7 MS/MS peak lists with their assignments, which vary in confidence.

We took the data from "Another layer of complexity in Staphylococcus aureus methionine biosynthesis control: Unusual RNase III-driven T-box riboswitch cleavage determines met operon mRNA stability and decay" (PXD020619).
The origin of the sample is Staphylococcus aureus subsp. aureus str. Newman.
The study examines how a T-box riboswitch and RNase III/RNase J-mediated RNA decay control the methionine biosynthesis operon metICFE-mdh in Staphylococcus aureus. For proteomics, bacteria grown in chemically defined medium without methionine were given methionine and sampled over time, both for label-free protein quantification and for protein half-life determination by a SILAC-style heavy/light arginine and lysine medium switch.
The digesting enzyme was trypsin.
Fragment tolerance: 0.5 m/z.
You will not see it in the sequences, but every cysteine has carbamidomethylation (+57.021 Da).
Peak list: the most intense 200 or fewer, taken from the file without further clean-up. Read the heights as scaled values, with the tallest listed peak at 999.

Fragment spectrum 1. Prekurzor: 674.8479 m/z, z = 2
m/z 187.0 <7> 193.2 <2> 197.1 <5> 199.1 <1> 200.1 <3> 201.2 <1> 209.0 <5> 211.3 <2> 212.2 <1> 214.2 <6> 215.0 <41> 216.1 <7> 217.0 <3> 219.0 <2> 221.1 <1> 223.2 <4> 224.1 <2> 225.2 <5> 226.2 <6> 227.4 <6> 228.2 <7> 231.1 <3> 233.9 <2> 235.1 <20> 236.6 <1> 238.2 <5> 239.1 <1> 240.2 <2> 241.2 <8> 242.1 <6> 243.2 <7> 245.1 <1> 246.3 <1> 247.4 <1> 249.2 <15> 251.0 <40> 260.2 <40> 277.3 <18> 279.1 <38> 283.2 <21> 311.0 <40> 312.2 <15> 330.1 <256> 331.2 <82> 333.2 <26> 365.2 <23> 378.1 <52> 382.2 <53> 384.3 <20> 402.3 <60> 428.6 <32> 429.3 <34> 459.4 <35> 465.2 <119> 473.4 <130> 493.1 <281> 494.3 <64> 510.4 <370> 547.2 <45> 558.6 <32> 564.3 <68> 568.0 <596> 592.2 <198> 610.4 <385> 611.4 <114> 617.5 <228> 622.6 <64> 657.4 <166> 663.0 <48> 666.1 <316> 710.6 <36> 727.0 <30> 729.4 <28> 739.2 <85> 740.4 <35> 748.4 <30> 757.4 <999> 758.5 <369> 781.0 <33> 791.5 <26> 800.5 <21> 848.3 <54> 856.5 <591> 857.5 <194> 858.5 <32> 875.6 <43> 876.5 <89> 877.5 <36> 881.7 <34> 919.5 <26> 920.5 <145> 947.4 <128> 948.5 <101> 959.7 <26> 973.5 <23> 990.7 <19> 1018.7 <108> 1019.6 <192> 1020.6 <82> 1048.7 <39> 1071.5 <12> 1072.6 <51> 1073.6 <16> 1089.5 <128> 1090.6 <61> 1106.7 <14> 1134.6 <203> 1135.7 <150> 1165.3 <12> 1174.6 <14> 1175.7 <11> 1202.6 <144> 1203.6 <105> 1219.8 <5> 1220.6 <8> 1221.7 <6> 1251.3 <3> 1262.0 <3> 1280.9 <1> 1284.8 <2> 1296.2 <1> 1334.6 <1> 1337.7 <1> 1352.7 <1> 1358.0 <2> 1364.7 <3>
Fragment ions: y2 +LK (260.2), y3 +A (331.2), y4 +A (402.3), y5 +A (473.4), y6 +H (610.4), y7 +F (757.4), y8 +V (856.5), y9 +Y (1019.6), y9 2+ (510.4), y10 +D (1134.6), y10 2+ (568.0), y11 2+ +V (617.5), b2 +DV (215.0), b3 +D (330.1), b4 +Y (493.1), b5 +V (592.2), b6 +F (739.2), b7 +H (876.5), b8 +A (947.4), b9 +A (1018.7), b10 +A (1089.5), b11 +L (1202.6), a4 (465.2), a5 (564.3), a8 (919.5), precursor-H2O 2+ (666.1), b4 isotope (494.3), y6 isotope (611.4), y7 isotope (758.5), y8 isotope (857.5), b7 isotope (877.5), y9 isotope (1020.6), b10 isotope (1090.6), y10 isotope (1135.7), b11 isotope (1203.6)
Proposed sequence: DVDYVFHAAALK
How sure: 0.99
PTMs: none | Molecular formula: C63H93N15O18 | Intensity explained: 79% | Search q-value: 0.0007 | Organism: Staphylococcus aureus | Measured neutral mass: 1347.681 Da | Order not shown by the fragments: none

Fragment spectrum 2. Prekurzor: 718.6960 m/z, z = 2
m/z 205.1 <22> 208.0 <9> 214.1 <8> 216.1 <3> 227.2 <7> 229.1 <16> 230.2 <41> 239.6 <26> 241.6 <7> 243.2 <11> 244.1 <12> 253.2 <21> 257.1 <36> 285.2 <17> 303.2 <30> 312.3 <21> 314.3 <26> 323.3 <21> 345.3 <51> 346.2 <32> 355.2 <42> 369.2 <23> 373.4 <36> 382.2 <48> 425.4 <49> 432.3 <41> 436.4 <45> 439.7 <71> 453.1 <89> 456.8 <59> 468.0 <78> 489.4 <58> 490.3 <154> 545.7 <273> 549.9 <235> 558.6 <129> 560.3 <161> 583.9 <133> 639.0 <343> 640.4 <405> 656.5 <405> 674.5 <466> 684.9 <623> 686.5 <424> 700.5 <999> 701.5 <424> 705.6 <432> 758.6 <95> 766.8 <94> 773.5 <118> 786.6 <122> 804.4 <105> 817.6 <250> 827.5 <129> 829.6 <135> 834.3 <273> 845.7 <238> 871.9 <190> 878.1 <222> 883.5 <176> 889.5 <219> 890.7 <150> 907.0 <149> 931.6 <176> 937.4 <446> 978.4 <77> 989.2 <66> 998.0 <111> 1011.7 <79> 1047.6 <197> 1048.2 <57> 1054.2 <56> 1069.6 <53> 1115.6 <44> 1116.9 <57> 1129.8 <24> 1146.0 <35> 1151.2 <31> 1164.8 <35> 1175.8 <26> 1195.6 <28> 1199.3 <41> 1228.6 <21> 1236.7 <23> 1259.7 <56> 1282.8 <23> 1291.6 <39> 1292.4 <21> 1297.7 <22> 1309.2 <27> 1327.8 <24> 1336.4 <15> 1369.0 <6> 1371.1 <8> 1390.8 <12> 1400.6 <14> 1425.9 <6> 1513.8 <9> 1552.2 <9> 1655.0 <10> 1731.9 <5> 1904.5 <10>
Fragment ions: no assignments
Proposed sequence: unidentified
Measured neutral mass: 1435.377 Da

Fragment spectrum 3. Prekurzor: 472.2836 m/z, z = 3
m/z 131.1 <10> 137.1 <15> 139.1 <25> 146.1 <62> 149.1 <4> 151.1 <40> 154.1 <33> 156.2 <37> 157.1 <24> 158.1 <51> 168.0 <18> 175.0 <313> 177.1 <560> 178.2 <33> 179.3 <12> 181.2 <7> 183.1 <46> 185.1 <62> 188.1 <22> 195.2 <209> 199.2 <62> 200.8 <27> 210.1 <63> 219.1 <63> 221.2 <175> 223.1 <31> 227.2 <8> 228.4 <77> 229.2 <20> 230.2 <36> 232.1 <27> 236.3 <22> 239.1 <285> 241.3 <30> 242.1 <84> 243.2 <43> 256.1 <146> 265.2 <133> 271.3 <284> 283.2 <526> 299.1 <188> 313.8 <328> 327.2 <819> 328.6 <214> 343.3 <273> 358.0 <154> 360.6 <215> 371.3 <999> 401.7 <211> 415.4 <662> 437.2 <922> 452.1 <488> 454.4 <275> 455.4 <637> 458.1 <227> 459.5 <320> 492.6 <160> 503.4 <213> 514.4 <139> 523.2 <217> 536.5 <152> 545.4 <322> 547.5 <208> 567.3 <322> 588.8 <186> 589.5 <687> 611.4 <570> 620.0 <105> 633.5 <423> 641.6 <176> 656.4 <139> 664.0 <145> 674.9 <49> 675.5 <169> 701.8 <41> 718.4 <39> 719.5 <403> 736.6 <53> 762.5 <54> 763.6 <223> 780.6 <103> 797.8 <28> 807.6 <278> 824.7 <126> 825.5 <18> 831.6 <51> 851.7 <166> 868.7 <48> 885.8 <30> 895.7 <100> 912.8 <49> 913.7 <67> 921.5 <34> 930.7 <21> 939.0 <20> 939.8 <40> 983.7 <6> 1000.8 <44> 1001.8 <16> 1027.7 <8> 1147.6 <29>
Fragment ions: no assignments
Proposed sequence: not identified
Measured neutral mass: 1413.829 Da

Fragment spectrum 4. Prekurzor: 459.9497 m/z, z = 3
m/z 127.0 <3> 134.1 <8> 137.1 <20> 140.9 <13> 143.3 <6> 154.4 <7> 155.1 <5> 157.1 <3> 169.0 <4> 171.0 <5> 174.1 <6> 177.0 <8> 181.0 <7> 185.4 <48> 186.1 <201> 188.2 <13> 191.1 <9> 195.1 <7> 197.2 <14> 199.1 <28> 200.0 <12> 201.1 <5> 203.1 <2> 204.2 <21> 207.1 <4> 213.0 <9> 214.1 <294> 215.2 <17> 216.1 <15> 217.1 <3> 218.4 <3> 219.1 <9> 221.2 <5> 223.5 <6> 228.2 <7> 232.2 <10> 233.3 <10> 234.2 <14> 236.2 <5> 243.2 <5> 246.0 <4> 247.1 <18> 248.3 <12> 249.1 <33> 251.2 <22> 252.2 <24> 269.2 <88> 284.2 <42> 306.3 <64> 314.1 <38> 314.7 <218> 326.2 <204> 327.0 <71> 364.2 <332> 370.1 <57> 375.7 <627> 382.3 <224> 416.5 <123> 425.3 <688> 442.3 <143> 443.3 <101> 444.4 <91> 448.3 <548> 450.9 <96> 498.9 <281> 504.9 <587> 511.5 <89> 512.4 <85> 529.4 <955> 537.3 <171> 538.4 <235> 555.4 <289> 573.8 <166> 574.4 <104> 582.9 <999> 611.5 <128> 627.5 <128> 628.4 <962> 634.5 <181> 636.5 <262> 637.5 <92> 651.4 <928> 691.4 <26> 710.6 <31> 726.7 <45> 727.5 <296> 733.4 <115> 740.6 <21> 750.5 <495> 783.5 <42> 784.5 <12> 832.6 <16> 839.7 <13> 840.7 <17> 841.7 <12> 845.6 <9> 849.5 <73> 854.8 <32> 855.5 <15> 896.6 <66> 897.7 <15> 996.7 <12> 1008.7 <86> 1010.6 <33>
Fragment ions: no assignments
Proposed sequence: unassigned
Measured neutral mass: 1376.827 Da

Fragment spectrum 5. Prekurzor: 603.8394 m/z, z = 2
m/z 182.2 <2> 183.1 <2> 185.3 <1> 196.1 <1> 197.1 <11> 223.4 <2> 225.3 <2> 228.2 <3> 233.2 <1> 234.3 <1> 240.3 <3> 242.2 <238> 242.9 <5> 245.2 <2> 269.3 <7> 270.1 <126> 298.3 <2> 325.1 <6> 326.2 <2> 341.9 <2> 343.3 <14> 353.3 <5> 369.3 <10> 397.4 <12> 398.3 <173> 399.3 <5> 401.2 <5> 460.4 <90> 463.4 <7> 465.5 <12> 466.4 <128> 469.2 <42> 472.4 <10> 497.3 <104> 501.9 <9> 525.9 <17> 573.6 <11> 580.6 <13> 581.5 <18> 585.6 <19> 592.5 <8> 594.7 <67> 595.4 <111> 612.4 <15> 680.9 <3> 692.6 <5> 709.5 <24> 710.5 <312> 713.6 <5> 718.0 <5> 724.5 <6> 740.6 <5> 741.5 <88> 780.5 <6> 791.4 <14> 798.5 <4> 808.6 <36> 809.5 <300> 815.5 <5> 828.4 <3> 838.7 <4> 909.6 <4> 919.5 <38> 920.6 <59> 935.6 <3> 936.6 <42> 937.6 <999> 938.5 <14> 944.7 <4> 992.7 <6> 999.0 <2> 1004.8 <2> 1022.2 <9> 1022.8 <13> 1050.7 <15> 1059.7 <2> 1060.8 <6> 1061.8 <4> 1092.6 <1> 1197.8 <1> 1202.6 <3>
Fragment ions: no assignments
Proposed sequence: none found
Measured neutral mass: 1205.664 Da

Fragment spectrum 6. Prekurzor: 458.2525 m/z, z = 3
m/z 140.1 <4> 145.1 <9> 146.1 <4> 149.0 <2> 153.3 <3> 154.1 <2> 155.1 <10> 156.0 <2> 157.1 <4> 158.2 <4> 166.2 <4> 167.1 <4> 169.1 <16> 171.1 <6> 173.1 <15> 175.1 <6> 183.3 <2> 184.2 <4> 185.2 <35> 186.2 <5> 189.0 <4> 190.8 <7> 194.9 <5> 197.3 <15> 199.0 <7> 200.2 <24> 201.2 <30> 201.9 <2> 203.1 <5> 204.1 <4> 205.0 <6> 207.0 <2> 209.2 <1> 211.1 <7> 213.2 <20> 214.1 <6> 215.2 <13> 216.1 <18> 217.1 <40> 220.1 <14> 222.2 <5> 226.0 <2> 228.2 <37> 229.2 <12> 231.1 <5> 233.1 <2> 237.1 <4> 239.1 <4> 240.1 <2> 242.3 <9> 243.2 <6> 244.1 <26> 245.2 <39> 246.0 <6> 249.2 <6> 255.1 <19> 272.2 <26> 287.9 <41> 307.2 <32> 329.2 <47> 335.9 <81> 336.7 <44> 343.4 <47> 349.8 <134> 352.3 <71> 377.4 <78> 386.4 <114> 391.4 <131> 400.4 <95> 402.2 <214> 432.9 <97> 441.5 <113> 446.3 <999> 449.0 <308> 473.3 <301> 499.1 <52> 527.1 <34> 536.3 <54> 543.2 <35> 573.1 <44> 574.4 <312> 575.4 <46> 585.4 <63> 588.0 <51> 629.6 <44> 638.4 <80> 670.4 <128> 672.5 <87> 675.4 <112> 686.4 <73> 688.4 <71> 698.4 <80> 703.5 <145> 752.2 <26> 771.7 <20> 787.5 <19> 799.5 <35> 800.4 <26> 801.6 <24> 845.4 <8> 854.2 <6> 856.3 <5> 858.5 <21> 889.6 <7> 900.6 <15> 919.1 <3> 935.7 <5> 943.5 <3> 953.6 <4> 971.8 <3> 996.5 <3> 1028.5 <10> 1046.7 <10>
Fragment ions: no assignments
Proposed sequence: no peptide assigned
Measured neutral mass: 1371.736 Da

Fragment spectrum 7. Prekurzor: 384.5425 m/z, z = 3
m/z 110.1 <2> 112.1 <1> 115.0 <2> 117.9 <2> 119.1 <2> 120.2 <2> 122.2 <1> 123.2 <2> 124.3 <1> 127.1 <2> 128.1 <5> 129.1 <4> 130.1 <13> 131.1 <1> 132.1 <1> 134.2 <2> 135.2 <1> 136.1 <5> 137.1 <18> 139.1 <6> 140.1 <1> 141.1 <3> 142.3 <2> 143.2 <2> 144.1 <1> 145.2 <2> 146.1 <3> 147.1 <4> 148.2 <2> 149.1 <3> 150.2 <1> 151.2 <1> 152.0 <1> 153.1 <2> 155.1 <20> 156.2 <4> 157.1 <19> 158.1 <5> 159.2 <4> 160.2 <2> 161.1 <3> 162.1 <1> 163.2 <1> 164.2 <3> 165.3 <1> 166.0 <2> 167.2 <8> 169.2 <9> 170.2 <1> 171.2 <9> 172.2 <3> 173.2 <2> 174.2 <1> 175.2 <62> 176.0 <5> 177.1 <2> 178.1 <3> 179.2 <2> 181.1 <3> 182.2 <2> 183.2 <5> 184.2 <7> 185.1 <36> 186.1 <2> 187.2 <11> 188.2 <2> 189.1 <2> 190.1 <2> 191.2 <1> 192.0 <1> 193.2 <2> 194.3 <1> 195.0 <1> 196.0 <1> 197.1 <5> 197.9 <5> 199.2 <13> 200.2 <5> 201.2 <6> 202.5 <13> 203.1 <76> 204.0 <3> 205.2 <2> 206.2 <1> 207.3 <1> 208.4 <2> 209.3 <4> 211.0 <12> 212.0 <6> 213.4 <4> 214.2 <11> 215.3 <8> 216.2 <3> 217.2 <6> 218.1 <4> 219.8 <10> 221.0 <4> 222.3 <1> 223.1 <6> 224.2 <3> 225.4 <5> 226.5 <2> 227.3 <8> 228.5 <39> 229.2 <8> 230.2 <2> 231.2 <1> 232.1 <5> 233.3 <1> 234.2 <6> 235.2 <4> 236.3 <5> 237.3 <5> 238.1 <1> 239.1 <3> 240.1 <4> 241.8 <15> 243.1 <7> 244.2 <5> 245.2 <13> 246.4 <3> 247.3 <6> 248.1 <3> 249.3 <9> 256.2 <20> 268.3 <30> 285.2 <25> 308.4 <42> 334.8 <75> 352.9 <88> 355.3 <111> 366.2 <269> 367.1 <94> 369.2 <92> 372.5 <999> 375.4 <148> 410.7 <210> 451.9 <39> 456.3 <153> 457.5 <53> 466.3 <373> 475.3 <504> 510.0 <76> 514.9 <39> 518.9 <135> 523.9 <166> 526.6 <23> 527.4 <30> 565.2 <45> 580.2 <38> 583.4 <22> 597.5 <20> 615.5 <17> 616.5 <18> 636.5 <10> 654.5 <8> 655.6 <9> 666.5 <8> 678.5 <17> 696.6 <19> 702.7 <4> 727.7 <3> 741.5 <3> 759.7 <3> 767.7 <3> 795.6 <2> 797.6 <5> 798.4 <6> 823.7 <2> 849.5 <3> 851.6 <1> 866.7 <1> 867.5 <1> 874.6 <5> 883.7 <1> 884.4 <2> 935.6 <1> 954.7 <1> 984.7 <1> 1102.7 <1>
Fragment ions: no assignments
Proposed sequence: not identified
Measured neutral mass: 1150.606 Da